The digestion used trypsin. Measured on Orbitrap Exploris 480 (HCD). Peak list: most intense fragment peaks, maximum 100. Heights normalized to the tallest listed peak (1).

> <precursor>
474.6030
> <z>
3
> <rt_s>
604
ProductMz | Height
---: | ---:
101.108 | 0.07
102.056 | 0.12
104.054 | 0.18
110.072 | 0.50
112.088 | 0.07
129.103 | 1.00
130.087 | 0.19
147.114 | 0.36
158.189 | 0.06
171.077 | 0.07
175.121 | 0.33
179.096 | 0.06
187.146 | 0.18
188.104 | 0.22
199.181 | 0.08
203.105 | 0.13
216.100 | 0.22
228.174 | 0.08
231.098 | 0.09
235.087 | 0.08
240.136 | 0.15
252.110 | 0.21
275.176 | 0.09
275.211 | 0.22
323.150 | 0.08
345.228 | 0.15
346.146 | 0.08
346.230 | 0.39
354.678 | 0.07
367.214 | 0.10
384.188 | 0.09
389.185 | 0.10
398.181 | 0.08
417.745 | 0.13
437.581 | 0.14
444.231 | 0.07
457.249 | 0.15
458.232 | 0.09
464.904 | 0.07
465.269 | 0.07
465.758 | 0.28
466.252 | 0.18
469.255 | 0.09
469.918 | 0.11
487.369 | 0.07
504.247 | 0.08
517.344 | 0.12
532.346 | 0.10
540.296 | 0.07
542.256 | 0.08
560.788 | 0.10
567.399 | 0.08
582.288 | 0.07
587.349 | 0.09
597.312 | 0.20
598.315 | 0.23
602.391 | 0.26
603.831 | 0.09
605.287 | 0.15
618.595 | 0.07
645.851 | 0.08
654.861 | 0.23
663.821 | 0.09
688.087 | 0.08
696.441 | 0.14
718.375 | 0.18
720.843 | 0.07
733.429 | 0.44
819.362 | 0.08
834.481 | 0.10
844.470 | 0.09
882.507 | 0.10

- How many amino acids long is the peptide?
  It has 14 residues.

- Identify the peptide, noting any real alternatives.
  1) ILRLAEEGAGHGAK (99%)

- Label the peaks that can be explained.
  101.11 is immonium K; 102.06 is immonium E; 110.07 is immonium H; 112.09 is immonium R-NH3; 129.10 is y1-H2O; 130.09 is y1-NH3; 147.11 is y1; 199.18 is a2; 252.11 is internal-GHG; 275.18 is y3; 323.15 is internal-GAGH; 354.68 is y8-H2O++; 469.26 is y5; 540.30 is y6; 567.40 is b5; 597.31 is y7; 598.32 is y12++; 645.85 is y13-H2O++; 654.86 is y13++; 696.44 is b6; 882.51 is b8

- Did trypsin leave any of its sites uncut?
  1 left uncut: after R3.

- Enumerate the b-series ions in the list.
  b5, b6 and b8.